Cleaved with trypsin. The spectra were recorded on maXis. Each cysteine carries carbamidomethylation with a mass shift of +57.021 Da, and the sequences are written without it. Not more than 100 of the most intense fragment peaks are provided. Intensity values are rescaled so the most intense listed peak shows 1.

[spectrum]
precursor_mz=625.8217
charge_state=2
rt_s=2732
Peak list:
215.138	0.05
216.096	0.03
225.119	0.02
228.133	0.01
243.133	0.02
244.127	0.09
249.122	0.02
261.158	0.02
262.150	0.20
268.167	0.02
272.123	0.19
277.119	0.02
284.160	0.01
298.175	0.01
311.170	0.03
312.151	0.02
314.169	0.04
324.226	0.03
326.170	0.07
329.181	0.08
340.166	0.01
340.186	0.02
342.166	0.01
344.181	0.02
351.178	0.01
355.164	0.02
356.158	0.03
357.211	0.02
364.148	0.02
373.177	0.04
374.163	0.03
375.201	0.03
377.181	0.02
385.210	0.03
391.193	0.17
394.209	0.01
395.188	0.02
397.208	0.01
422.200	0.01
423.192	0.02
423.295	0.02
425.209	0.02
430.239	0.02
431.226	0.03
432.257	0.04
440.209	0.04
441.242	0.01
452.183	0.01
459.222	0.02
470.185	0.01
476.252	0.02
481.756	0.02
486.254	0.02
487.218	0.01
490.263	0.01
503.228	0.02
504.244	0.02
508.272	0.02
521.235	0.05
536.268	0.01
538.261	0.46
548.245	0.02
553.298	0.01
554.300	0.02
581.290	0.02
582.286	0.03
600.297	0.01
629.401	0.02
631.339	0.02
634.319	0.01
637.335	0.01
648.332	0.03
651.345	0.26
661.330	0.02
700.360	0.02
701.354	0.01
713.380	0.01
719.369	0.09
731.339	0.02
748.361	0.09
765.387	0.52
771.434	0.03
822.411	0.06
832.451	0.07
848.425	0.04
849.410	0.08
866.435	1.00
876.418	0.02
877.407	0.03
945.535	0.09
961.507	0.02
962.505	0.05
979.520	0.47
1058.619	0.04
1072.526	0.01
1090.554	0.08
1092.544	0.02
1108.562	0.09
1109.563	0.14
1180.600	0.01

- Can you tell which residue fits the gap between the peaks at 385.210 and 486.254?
  The residue mass of threonine (T) is 101.048, which matches the gap of 101.044.

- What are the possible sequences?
  * AAELTNLFESR: 99%

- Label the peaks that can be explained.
  - y2 +SR, 262.150
- y3 +E, 391.193
- y4 +F, 538.261
- y5 +L, 651.345
- y6 +N, 765.387
- y7 +T, 866.435
- y8 +L, 979.520
- y8(2+), 490.263
- y9 +E, 1108.562
- b3 +AAE, 272.123
- b4 +L, 385.210
- b5 +T, 486.254
- b6 +N, 600.297
- b7 +L, 713.380
- y3-NH3, 374.163
- y4-NH3, 521.235
- y5-NH3, 634.319
- y6-NH3, 748.361
- y7-H2O, 848.425
- y7-NH3, 849.410
- y7-NH3(2+), 425.209
- y8-H2O, 961.507
- y9-H2O, 1090.554
- b6-H2O, 582.286
- a3, 244.127
- a4, 357.211
- int(LT), 215.138
- int(TN), 216.096
- int(NL), 228.133
- int(EL), 243.133
- int(FE-CO), 249.122
- int(LF), 261.158
- int(FE), 277.119
- int(LTN-H2O), 311.170
- int(AEL), 314.169
- int(ELT-H2O), 326.170
- int(LTN), 329.181
- int(ELT), 344.181
- int(FES), 364.148
- int(NLF), 375.201
- int(TNLF), 476.252
- int(NLFE), 504.244

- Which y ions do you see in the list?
  y2, y3, y4, y5, y6, y7, y8 and y9.

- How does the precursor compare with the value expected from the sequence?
  Since the calculated m/z is 625.8224, the error works out to -1.1 ppm.